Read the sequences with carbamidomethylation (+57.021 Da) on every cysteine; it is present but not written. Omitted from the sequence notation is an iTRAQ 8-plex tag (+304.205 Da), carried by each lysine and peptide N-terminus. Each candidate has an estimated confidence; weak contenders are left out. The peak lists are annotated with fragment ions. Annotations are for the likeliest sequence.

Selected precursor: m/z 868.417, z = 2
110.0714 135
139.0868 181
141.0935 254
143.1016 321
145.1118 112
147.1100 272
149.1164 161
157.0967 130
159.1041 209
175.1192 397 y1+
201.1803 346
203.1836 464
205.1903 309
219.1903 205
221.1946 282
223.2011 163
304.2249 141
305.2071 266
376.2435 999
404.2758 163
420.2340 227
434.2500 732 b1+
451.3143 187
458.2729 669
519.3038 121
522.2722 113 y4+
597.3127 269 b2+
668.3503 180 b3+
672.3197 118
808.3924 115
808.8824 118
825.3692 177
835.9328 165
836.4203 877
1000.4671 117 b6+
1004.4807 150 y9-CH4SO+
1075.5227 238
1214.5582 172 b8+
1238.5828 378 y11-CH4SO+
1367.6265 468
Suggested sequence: EYACTAVDM[Oxidation]ISR, 99%
PTMs: oxidation on M9
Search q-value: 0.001
Neutral mass: 1734.819 Da

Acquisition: Sample: Sus scrofa domesticus. Recorded for this sample: run type: fraction series; strain: Duroc x Landrace x Large White crossbred; material: longissimus dorsi skeletal muscle; multiplexed diets: control (1.31% lysine), lysine deficiency (0.83% lysine), lysine rescue, pooled reference; fraction: 12. Cleaved with trypsin. Fragmentation: HCD; instrument: Orbitrap Fusion.